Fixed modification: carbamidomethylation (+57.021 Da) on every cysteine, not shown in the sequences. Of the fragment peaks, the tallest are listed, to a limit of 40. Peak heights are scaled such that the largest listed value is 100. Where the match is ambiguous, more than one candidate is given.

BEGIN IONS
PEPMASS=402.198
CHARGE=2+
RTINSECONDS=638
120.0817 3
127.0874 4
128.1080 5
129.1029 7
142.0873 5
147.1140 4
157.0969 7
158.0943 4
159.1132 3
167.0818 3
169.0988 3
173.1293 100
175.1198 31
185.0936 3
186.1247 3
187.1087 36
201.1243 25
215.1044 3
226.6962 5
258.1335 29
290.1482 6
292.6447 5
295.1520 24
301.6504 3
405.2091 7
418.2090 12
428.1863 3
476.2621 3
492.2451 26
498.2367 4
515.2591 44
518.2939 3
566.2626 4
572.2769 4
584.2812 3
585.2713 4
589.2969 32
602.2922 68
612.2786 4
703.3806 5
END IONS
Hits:
#1 DVPSTER	95%
PTMs: none | Calculated mass: 802.3821 Da | Matched intensity: 31% | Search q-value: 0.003 | Protein: Nucleolar transcription factor 1 (UBTF, P17480) | Location: 318-324 | Observed mass: 802.381 Da
Peaks accounted for:
mz,ion
187.1087,a2
589.2969,y5
175.1198,y1
492.2451,y4
295.1520,y5 2+
405.2091,y3
158.0943,y1-NH3
572.2769,y5-NH3
215.1044,b2

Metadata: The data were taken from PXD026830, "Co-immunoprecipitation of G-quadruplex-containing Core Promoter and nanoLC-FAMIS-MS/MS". Species of origin: Homo sapiens. Conditions of this sample: strain: HEK293T; material: nuclear extract; extract: pull-down with biotinylated G4-containing core promoter DNA; treatment: vehicle (DMSO). Proteins were digested with trypsin. Measured on Orbitrap Exploris 480 (HCD).